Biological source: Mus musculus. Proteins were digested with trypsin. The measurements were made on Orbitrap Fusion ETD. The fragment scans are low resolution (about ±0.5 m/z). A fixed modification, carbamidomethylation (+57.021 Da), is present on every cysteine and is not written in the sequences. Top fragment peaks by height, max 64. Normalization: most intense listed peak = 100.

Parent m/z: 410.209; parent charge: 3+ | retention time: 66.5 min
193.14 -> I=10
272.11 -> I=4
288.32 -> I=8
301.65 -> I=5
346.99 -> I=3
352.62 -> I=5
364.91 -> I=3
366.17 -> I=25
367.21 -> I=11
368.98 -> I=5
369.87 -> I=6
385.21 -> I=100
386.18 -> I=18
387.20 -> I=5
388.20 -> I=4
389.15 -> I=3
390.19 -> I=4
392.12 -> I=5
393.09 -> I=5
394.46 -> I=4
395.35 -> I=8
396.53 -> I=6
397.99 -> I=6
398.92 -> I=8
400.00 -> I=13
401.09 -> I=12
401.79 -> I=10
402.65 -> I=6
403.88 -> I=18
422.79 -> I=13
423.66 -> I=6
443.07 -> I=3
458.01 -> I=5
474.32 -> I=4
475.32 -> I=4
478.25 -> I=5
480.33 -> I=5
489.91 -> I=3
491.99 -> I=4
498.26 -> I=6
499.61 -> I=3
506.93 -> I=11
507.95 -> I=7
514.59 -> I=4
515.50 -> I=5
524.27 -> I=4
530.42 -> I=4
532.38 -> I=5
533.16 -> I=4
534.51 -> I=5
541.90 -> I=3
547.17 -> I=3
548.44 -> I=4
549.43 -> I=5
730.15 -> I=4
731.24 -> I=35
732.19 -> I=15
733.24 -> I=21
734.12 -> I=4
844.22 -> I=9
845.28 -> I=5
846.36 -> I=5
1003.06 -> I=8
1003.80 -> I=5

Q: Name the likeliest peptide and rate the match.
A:
  AAAAAAAAQM(ox)HTK (high)

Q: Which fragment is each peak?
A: 193.14 is y3(2+) | 366.17 is y6(2+) | 385.21 is y3 | 386.18 is y3+i | 401.79 is y7(2+) | 422.79 is b10(2+) | 498.26 is b7 | 541.90 is b12(2+) | 731.24 is y6 | 732.19 is y6+i | 844.22 is b10 | 845.28 is b10+i

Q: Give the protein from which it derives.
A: Microtubule cross-linking factor 3 (Mtcl3, Q6NZL0), residues 268 to 280.

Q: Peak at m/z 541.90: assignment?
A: The m/z 541.90 peak is b12(2+), meaning the first 12 residues (AAAAAAAAQMHT), charge 2+.

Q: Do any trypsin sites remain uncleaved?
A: None were missed.